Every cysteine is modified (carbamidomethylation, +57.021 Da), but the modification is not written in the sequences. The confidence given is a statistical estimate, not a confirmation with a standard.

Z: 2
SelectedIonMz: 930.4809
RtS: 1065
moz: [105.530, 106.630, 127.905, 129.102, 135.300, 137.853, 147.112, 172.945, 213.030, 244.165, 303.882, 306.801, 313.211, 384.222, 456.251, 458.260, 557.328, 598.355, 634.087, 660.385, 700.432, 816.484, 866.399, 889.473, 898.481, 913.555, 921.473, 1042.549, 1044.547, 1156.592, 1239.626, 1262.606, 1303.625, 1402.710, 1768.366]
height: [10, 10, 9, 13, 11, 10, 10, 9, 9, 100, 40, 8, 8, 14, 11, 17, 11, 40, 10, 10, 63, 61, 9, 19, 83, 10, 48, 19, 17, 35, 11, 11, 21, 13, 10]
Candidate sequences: {"KTEVVM[+15.9949]NSQQTPVGTPK": "fairly high"}
Mods: oxidation on M6
Formula: C78H134N22O28S
Calculated mass: 1858.9459 Da
Precursor error: +0.7 ppm
Matched intensity: 55%
Bonds covered: 7 of 16
Taxon: Homo sapiens
Observed mass: 1858.947 Da
Ions assigned:
* 129.10 = y1-H2O
* 147.11 = y1
* 244.17 = y2
* 384.22 = y4-H2O
* 458.26 = b4
* 557.33 = b5
* 598.36 = y6
* 898.48 = parent-CH4SO(2+)
* 921.47 = parent-H2O(2+)
* 1042.55 = y10
* 1156.59 = y11
* 1239.63 = y12-CH4SO
* 1262.61 = b11
* 1303.63 = y12

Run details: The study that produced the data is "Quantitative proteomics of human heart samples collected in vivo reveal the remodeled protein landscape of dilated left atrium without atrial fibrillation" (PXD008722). Derived from Homo sapiens. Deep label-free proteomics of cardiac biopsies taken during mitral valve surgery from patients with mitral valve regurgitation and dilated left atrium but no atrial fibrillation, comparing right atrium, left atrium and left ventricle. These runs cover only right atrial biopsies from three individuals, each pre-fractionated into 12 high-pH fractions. Proteolytic enzyme: trypsin. Fragmentation was carried out by HCD, with Q Exactive as the instrument.